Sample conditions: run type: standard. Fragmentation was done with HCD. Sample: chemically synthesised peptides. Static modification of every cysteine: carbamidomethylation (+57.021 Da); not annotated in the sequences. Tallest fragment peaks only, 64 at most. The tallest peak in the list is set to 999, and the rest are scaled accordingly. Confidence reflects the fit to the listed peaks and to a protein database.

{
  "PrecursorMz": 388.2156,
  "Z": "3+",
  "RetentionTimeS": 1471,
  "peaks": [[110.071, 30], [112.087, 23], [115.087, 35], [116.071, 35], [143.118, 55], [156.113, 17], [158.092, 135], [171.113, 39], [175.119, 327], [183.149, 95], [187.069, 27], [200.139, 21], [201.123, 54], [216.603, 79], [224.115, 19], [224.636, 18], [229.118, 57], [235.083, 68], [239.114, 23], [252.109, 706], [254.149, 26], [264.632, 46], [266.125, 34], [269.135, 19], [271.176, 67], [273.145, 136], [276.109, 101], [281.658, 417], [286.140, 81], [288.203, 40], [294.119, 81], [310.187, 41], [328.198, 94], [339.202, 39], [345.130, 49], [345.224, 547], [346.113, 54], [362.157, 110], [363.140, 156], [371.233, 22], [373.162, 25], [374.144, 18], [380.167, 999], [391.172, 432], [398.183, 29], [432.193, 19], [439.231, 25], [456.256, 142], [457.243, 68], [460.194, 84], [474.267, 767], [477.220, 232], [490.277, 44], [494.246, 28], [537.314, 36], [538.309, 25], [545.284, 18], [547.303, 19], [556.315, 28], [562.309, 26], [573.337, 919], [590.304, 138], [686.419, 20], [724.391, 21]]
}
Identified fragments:
m/z 175.12: y1
m/z 288.20: y2
m/z 345.22: y3
m/z 474.27: y4
m/z 573.34: y5
m/z 686.42: y6
m/z 252.11: b2
m/z 380.17: b3
m/z 477.22: b4
m/z 239.11: b4(2+)
m/z 590.30: b5
m/z 158.09: y1-17
m/z 271.18: y2-17
m/z 328.20: y3-17
m/z 456.26: y4-18
m/z 457.24: y4-17
m/z 235.08: b2-17
m/z 362.16: b3-18
m/z 363.14: b3-17
m/z 460.19: b4-17
m/z 224.12: a2
m/z 562.31: a5
m/z 143.12: GL-28 internal
m/z 171.11: GL internal
m/z 201.12: VE-28 internal
m/z 229.12: VE internal
m/z 266.13: HQ internal
m/z 286.14: VEG internal
m/z 339.20: QPI internal
m/z 110.07: immonium H
m/z 112.09: immonium R-17
Rank 1: NHQPIVEGLR
Chance of being right: 99%
Modifications: none
Molecular formula: C50H83N17O15
Monoisotopic mass: 1161.6255 Da
Backbone bonds with an ion: 8 of 9
Observed mass: 1161.625 Da
Residues the ladder does not order: N1-H2